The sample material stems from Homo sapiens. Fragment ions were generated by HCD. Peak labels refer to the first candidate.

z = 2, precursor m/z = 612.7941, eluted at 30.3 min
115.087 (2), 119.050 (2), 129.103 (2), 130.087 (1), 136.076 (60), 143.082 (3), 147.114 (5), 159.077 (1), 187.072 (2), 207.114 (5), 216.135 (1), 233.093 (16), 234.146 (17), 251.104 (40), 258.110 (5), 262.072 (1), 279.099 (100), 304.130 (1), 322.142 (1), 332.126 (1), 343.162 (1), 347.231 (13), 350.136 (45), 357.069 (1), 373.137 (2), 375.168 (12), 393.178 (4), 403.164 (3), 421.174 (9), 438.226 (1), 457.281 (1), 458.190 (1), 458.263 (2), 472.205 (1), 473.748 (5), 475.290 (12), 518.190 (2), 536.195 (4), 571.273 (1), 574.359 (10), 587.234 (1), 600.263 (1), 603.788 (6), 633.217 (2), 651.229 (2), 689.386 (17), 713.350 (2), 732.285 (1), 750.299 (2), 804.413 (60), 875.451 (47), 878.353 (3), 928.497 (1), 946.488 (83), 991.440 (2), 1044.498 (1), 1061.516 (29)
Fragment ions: y1 at 147.114; y2 at 234.146; y3 at 347.231; y4 at 475.290; y5 at 574.359; y6 at 689.386; y7 at 804.413; y8 at 875.451; y8²⁺ at 438.226; y9 at 946.488; y9²⁺ at 473.748; y10 at 1061.516; b2 at 279.099; b3 at 350.136; b4 at 421.174; b6 at 651.229; b7 at 750.299; b8 at 878.353; b9 at 991.440; y1-H2O at 129.103; y1-NH3 at 130.087; y2-H2O at 216.135; y4-H2O at 457.281; y4-NH3 at 458.263; y10-NH3 at 1044.498; b3-H2O at 332.126; b4-H2O at 403.164; b5-H2O at 518.190; b6-H2O at 633.217; b7-H2O at 732.285; a2 at 251.104; a3 at 322.142; a4 at 393.178; precursor-H2O²⁺ at 603.788; AA-CO internal at 115.087; AA internal at 143.082; DA-CO internal at 159.077; DA internal at 187.072; DAA internal at 258.110; DVQ internal at 343.162; DAAD internal at 373.137; DDVQ internal at 458.190; imm(Y) at 136.076
Proposed peptide: YDAADDVQLSK (almost certain, 99%)
Chemical formula: C52H81N13O21; Precursor mass error: +5.4 ppm; Matched intensity: 92%; Bond coverage: 10 of 10; From protein: Basal cell adhesion molecule (BCAM, P50895); Protein positions: 342-352; Organism: Homo sapiens; Observed mass: 1223.574 Da; Stretches of unproven order: none